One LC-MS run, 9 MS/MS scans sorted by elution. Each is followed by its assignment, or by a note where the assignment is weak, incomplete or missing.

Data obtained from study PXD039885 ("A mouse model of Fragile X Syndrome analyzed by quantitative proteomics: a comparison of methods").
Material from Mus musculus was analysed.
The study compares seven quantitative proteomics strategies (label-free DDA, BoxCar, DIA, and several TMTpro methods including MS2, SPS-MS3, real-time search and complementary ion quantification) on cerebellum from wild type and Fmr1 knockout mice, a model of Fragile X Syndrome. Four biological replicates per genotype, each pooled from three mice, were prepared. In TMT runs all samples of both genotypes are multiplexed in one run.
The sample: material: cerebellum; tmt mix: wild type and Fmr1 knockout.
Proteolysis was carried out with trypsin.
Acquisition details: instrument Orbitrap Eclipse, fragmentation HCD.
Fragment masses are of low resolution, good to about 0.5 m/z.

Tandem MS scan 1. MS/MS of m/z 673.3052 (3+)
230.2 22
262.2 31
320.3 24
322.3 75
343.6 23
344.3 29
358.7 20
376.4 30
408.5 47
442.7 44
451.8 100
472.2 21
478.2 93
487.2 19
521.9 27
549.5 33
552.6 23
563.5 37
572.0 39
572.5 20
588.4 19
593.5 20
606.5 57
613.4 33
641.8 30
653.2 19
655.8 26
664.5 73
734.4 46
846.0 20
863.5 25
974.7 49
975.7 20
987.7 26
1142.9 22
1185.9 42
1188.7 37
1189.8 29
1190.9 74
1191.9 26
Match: [TMTpro]-DEHESAAPAEGEGGSDR, uncertain, 40%
Precursor neutral mass: 2016.894 Da
Peak assignments:
230.2 22 unassigned
262.2 31 unassigned
320.3 24 unassigned
322.3 75 unassigned
343.6 23 b3(2+)
344.3 29 unassigned
358.7 20 unassigned
376.4 30 unassigned
408.5 47 b4(2+)
442.7 44 unassigned
451.8 100 b5(2+)
472.2 21 unassigned
478.2 93 unassigned
487.2 19 b6(2+)
521.9 27 unassigned
549.5 33 unassigned
552.6 23 unassigned
563.5 37 unassigned
572.0 39 unassigned
572.5 20 unassigned
588.4 19 unassigned
593.5 20 y13-H2O(2+)
606.5 57 unassigned
613.4 33 unassigned
641.8 30 unassigned
653.2 19 unassigned
655.8 26 unassigned
664.5 73 unassigned
734.4 46 unassigned
846.0 20 unassigned
863.5 25 unassigned
974.7 49 unassigned
975.7 20 unassigned
987.7 26 unassigned
1142.9 22 unassigned
1185.9 42 unassigned
1188.7 37 unassigned
1189.8 29 unassigned
1190.9 74 unassigned
1191.9 26 unassigned

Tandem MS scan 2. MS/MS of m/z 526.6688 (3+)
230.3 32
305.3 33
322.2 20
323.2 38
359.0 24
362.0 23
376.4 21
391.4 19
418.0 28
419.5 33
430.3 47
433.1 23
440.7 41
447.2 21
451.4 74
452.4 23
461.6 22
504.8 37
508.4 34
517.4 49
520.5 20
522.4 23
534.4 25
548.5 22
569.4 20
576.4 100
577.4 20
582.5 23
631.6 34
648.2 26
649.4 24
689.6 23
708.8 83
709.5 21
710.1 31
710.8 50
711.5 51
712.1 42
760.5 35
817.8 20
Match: unassigned
Precursor neutral mass: 1576.985 Da

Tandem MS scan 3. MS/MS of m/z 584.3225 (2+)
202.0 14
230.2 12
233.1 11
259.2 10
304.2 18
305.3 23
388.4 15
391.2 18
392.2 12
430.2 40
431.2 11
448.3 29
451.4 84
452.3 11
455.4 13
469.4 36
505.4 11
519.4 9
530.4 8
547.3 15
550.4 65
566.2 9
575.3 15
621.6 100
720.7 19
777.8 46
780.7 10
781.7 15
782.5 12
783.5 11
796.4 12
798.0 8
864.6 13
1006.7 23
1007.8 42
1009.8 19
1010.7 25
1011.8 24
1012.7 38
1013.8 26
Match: [Acetyl]-M[Oxidation]NSGVAVK[TMTpro], probable, 85%
Species: Mus musculus | Precursor neutral mass: 1166.630 Da
Peak assignments:
202.0 14 unassigned
230.2 12 unassigned
233.1 11 unassigned
259.2 10 unassigned
304.2 18 b2
305.3 23 unassigned
388.4 15 unassigned
391.2 18 b3
392.2 12 unassigned
430.2 40 b4-H2O
431.2 11 unassigned
448.3 29 b4
451.4 84 y1
452.3 11 y1 isotope
455.4 13 unassigned
469.4 36 unassigned
505.4 11 unassigned
519.4 9 unassigned
530.4 8 unassigned
547.3 15 b5
550.4 65 y2
566.2 9 unassigned
575.3 15 p-H2O(2+)
621.6 100 y3
720.7 19 y4
777.8 46 y5
780.7 10 unassigned
781.7 15 unassigned
782.5 12 unassigned
783.5 11 unassigned
796.4 12 unassigned
798.0 8 unassigned
864.6 13 y6
1006.7 23 unassigned
1007.8 42 unassigned
1009.8 19 unassigned
1010.7 25 unassigned
1011.8 24 unassigned
1012.7 38 unassigned
1013.8 26 unassigned

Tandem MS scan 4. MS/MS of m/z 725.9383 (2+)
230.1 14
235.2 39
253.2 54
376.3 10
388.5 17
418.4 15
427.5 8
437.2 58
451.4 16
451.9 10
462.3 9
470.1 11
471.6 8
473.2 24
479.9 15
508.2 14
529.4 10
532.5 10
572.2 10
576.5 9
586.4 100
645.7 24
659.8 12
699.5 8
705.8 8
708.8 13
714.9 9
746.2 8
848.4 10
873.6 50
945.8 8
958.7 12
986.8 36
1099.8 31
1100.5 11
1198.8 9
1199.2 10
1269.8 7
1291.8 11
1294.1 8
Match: unknown
Precursor neutral mass: 1449.862 Da

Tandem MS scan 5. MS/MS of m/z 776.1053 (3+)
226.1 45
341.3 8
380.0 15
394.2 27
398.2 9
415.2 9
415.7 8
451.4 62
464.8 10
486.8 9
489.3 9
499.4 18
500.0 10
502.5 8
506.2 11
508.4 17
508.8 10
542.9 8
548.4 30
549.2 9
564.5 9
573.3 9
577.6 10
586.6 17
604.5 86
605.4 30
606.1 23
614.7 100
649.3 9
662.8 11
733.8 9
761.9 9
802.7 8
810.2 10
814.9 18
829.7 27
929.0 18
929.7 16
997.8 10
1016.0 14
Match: unidentified
Precursor neutral mass: 2325.294 Da

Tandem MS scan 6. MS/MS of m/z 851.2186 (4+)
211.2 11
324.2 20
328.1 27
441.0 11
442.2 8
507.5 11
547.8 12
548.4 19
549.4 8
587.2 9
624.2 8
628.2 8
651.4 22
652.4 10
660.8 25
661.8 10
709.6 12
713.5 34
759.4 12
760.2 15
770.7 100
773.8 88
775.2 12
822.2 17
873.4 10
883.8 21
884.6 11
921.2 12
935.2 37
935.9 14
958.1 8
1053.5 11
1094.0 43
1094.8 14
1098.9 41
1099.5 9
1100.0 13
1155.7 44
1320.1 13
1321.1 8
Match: [TMTpro]-SGRPFLPLFPEPPEPDDLPLLGPEQLAR, probable, 90%
Species: Mus musculus | Precursor neutral mass: 3400.845 Da
Peak assignments:
211.2 11 unassigned
324.2 20 unassigned
328.1 27 unassigned
441.0 11 unassigned
442.2 8 unassigned
507.5 11 unassigned
547.8 12 y10(2+)
548.4 19 unassigned
549.4 8 unassigned
587.2 9 b8(2+)
624.2 8 unassigned
628.2 8 unassigned
651.4 22 unassigned
652.4 10 unassigned
660.8 25 b9(2+)
661.8 10 unassigned
709.6 12 unassigned
713.5 34 y6
759.4 12 unassigned
760.2 15 unassigned
770.7 100 y7
773.8 88 b11(2+)
775.2 12 unassigned
822.2 17 b12(2+)
873.4 10 unassigned
883.8 21 y8
884.6 11 unassigned
921.2 12 unassigned
935.2 37 b14(2+)
935.9 14 unassigned
958.1 8 unassigned
1053.5 11 unassigned
1094.0 43 y10
1094.8 14 y10 isotope
1098.9 41 b17(2+)
1099.5 9 unassigned
1100.0 13 unassigned
1155.7 44 unassigned
1320.1 13 b9
1321.1 8 b9 isotope

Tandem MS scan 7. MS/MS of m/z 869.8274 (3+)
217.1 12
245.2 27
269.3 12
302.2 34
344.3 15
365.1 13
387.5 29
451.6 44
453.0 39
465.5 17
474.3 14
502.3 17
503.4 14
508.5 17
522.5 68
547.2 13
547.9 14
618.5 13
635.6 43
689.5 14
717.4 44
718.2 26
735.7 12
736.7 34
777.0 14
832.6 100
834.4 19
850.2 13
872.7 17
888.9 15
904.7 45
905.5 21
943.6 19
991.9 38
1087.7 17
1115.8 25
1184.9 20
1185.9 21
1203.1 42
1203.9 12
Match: [TMTpro]-LEAVDPWSPFGISPATIAK[TMTpro], secure, 99%
Species: Mus musculus | Precursor neutral mass: 2606.460 Da
Peak assignments:
217.1 12 unassigned
245.2 27 unassigned
269.3 12 unassigned
302.2 34 unassigned
344.3 15 unassigned
365.1 13 unassigned
387.5 29 unassigned
451.6 44 y1
453.0 39 y6(2+)
465.5 17 b6(2+)
474.3 14 unassigned
502.3 17 unassigned
503.4 14 unassigned
508.5 17 unassigned
522.5 68 y2
547.2 13 unassigned
547.9 14 unassigned
618.5 13 b3
635.6 43 y3
689.5 14 a4
717.4 44 b4
718.2 26 unassigned
735.7 12 unassigned
736.7 34 y4
777.0 14 unassigned
832.6 100 b5
834.4 19 unassigned
850.2 13 unassigned
872.7 17 unassigned
888.9 15 y14(2+)
904.7 45 y6
905.5 21 y6 isotope
943.6 19 unassigned
991.9 38 y7
1087.7 17 unassigned
1115.8 25 b7
1184.9 20 b8-H2O
1185.9 21 unassigned
1203.1 42 unassigned
1203.9 12 unassigned

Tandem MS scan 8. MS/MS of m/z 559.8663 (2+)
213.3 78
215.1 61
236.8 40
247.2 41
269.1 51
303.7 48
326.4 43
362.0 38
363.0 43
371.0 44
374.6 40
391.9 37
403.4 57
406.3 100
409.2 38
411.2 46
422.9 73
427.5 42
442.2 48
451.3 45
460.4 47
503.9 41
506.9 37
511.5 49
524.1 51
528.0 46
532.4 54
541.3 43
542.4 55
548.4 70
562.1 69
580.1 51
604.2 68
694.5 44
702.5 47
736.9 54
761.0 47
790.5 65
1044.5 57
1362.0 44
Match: no reliable match
Precursor neutral mass: 1117.718 Da

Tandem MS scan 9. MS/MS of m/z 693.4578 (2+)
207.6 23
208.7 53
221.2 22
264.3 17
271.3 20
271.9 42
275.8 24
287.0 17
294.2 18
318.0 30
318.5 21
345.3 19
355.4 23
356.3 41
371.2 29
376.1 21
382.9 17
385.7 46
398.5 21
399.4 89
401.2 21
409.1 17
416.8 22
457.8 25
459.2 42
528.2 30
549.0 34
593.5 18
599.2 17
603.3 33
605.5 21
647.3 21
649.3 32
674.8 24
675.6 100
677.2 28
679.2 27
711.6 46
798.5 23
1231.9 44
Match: none found
Precursor neutral mass: 1384.901 Da